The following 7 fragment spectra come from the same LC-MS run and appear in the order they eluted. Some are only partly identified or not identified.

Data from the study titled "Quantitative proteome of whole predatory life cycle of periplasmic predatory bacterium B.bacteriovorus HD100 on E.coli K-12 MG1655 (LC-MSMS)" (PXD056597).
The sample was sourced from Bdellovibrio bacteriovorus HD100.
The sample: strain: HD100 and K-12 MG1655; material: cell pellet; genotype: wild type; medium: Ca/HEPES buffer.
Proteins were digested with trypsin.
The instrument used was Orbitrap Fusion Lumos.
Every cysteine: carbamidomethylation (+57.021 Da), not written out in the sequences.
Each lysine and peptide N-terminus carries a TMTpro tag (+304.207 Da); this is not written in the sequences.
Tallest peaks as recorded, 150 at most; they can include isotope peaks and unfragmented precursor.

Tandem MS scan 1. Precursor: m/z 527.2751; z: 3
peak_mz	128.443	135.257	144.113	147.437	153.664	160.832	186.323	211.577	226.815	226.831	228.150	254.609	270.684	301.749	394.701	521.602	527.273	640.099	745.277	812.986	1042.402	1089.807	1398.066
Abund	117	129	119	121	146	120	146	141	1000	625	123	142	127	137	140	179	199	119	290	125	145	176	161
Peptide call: no reliable match

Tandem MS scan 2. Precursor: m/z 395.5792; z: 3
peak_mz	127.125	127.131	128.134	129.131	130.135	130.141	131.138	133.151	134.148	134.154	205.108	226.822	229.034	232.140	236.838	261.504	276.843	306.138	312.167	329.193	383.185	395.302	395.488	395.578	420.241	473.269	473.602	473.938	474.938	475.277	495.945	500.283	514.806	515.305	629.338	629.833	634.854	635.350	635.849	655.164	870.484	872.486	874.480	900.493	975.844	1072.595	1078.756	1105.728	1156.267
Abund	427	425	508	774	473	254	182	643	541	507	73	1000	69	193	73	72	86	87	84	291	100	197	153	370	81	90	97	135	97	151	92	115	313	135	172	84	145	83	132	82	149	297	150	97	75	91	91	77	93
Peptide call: none found

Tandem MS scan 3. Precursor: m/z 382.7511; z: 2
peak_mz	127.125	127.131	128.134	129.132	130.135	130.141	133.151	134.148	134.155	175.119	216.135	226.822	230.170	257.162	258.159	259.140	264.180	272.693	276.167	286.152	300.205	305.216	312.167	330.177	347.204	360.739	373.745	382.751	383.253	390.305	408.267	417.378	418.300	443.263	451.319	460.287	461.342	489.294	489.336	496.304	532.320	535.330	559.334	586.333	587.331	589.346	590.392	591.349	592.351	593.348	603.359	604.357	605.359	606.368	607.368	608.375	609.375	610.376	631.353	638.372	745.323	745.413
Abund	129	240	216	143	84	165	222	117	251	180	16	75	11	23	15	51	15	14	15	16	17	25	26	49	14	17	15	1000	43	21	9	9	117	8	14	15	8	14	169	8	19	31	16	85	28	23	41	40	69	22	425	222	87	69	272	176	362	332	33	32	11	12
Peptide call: unassigned

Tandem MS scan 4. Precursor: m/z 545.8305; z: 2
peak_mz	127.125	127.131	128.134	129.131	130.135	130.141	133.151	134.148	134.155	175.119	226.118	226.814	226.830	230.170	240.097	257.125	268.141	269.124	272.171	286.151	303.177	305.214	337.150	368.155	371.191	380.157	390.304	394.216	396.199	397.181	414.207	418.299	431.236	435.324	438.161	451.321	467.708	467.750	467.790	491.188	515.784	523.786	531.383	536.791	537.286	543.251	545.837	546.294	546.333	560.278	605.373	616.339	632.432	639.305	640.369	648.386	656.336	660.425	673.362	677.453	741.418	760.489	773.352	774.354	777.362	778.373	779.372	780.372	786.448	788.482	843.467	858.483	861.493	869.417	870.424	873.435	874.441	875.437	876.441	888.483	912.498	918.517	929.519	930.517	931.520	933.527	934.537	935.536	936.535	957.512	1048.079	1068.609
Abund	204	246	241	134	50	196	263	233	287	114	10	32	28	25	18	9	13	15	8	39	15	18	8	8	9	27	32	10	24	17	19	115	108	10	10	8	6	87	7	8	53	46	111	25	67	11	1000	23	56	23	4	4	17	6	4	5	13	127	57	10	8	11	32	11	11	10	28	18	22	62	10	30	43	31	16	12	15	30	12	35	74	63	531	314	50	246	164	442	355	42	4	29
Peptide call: not identified

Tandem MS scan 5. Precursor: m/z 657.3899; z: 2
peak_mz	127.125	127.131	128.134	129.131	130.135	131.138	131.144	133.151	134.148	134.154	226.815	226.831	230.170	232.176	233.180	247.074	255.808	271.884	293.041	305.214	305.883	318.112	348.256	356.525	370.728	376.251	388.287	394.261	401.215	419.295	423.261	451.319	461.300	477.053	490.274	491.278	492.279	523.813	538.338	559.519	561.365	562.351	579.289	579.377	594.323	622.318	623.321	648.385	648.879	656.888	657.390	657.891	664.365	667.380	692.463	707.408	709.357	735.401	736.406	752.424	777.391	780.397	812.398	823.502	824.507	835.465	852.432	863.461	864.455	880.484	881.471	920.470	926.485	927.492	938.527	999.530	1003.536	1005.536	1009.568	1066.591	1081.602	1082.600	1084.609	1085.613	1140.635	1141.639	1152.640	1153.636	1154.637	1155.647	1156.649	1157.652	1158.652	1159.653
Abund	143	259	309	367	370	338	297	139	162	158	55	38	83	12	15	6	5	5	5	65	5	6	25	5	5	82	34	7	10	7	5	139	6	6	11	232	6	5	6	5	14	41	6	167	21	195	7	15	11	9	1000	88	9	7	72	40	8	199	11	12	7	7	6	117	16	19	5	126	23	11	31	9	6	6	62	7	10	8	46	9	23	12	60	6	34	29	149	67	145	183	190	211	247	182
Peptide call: unknown

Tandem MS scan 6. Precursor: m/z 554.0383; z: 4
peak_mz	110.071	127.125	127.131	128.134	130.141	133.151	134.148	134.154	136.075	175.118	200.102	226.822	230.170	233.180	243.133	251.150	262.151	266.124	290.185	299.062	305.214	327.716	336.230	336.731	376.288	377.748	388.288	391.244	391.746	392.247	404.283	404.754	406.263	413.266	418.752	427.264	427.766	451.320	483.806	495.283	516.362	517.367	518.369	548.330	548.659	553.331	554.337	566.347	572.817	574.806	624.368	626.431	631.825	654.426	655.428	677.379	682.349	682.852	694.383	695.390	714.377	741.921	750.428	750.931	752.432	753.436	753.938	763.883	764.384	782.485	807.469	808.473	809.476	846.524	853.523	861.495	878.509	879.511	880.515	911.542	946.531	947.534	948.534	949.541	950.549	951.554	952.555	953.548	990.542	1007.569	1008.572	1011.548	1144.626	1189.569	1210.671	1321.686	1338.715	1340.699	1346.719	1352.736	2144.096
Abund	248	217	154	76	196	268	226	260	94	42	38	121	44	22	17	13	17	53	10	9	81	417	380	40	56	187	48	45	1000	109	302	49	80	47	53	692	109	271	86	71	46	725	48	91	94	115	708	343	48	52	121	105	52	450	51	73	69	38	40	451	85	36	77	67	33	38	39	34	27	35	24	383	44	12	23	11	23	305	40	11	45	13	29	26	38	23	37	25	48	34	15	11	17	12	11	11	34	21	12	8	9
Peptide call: no reliable match

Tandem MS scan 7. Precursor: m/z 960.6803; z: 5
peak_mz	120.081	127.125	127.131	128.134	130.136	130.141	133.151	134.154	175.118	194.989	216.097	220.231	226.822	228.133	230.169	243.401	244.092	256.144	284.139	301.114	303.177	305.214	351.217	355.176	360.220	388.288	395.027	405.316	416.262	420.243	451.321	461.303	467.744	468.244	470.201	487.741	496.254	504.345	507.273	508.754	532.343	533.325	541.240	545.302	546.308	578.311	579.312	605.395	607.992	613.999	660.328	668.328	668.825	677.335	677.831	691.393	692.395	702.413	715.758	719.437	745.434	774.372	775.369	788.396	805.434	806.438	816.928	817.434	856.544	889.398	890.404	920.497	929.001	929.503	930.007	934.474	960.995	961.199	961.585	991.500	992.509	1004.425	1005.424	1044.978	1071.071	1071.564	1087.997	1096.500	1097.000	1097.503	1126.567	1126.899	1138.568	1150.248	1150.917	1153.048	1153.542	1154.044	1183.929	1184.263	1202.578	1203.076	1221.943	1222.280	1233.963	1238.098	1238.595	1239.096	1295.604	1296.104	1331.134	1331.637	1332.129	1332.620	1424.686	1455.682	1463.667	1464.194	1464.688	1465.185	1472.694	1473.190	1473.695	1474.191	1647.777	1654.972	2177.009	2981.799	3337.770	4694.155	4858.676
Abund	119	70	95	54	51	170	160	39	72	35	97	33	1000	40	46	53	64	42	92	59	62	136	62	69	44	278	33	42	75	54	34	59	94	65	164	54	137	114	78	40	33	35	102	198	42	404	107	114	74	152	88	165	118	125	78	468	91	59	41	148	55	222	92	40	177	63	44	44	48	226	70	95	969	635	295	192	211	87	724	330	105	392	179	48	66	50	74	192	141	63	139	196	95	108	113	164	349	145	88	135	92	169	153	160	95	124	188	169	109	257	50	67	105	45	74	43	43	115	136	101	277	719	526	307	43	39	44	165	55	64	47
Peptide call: unassigned